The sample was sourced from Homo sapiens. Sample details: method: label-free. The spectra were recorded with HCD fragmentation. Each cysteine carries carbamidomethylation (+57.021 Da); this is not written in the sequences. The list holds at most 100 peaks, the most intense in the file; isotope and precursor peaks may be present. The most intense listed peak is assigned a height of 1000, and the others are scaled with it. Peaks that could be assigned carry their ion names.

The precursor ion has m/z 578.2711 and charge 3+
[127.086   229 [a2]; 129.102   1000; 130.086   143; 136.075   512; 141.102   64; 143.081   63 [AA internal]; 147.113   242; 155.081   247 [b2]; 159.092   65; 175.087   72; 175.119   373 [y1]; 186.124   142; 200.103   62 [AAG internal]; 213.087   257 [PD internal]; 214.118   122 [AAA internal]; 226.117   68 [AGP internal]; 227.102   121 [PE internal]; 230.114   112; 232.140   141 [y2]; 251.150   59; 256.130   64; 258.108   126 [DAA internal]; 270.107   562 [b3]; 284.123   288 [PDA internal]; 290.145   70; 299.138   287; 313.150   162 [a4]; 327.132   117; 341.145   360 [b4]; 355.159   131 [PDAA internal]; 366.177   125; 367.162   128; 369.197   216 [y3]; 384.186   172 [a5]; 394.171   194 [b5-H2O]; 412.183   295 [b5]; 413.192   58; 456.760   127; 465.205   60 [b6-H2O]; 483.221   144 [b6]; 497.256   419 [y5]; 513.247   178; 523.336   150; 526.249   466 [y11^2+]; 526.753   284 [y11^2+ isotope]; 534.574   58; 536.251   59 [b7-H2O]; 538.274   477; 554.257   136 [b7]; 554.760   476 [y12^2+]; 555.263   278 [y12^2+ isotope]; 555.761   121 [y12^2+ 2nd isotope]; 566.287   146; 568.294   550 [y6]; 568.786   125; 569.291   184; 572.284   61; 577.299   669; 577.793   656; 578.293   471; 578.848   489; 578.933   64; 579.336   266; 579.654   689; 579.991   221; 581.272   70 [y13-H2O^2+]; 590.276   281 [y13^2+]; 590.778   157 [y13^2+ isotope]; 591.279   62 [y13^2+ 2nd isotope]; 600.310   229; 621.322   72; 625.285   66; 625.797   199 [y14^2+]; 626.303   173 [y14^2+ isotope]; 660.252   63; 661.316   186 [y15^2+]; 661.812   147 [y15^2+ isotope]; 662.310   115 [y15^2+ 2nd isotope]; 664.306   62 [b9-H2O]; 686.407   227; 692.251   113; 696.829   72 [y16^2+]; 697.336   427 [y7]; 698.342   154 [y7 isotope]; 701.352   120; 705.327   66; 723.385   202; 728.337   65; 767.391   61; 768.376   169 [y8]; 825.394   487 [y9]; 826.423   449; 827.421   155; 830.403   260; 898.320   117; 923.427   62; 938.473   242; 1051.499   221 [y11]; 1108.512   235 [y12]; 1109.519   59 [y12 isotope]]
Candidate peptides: {"GPDAAAAAGPEGAEAGAHGR": 0.99}
Modified residues: none
Elemental formula: C70H109N25O27
Calculated monoisotopic mass: 1731.7925 Da
Precursor mass error: -0.6 ppm
Bond coverage: 16 of 19
Source protein: ATP-dependent RNA helicase DDX51 (DDX51, Q8N8A6)
Protein positions: 11-30
Measured neutral mass: 1731.791 Da
Stretches of unproven order: G1-P2, P10-E11, G16-A17